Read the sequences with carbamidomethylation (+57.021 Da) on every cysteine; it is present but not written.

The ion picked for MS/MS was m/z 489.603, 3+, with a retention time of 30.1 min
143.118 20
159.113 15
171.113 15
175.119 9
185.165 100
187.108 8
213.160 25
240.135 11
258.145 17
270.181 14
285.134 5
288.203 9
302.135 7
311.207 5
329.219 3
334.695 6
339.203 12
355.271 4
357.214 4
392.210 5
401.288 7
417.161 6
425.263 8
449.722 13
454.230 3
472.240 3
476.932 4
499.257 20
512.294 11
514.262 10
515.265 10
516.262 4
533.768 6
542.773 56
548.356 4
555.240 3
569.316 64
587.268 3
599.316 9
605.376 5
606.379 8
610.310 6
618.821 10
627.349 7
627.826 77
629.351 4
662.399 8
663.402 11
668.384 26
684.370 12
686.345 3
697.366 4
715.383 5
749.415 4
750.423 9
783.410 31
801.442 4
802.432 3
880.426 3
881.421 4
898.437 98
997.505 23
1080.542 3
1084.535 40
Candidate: VIGLSVDDVGSHLR
ID confidence: 99%
Competing matches: none
Mods: none
Elemental formula: C63H107N19O21
Theoretical neutral mass: 1465.7889 Da
Cleavages seen: 13 of 13
From protein: Alkyl hydroperoxide reductase subunit C (FEAC_13370, A0A0D8FU90)
Position in protein: 65-78
Residues whose order the peaks leave open: none
Fragment assignments: 143.118 [internal IG-CO]; 159.113 [internal SV-CO]; 171.113 [internal IG]; 175.119 [y1]; 185.165 [a2]; 187.108 [internal SV]; 213.160 [b2]; 240.135 [internal GLS-H2O]; 258.145 [internal GLS]; 270.181 [b3]; 288.203 [y2]; 302.135 [internal SVD]; 334.695 [y6++]; 357.214 [internal GLSV]; 392.210 [y7++]; 417.161 [internal SVDD]; 425.263 [y3]; 449.722 [y8++]; 499.257 [y9++]; 512.294 [y4]; 533.768 [y10-H2O++]; 542.773 [y10++]; 569.316 [y5]; 599.316 [y11++]; 618.821 [y12-H2O++]; 627.826 [y12++]; 668.384 [y6]; 684.370 [y13++]; 783.410 [y7]; 880.426 [y8-H2O]; 898.437 [y8]; 997.505 [y9]; 1084.535 [y10]
Likely also present: IREDLSSGGFILR, charge 3, m/z 488.27; its peaks: 401.288 [y3]; 514.262 [b4]; 548.356 [y4]; 605.376 [y5]; 627.349 [b5]; 662.399 [y6]

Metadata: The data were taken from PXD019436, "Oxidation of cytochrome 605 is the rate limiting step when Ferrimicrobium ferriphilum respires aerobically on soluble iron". Species of origin: Ferrimicrobium acidiphilum DSM 19497. Conditions of this sample: strain: DSM 19497; material: cells. The proteins had been digested by trypsin. These are HCD spectra acquired on Orbitrap Fusion.